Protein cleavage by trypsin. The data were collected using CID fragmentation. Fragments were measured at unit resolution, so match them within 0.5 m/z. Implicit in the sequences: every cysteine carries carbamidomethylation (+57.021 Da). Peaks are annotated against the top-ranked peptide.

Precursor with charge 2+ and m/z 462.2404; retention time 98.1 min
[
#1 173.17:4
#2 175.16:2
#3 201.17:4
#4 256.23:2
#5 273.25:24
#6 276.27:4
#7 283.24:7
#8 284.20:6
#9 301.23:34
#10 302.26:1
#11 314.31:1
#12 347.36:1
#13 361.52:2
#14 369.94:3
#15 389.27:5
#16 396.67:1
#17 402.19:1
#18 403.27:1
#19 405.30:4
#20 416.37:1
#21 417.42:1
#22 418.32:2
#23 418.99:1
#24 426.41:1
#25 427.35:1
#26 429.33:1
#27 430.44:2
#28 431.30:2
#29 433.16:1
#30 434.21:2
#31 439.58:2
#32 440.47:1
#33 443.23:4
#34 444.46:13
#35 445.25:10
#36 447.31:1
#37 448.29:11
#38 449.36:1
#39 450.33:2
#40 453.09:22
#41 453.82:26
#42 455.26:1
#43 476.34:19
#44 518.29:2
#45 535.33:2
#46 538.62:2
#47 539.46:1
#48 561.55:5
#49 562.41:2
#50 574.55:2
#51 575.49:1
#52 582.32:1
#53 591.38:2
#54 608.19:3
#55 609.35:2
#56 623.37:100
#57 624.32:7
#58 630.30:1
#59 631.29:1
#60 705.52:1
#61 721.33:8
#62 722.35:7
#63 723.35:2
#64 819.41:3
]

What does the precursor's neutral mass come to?
The expression (m/z − 1.00728) × 2 evaluates to 922.466 Da.

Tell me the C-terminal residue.
R = arginine.

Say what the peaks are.
y5+ = 623.37; b2+ = 301.23; a2+ = 273.25; precursor-H2O++ = 453.09; y4+ = 476.34; b3+ = 448.29; a6+ = 721.33; y5+ 13C = 624.32; b2-H2O+ = 283.24; y3+ = 389.27; y6++ = 405.30; y2+ = 276.27; b4+ = 535.33; b3+ 13C = 449.36

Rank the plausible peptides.
NWFSLTR
Estimated confidence: 99%

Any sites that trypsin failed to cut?
No, none.

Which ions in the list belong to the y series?
y2, y3, y4, y5 and y6.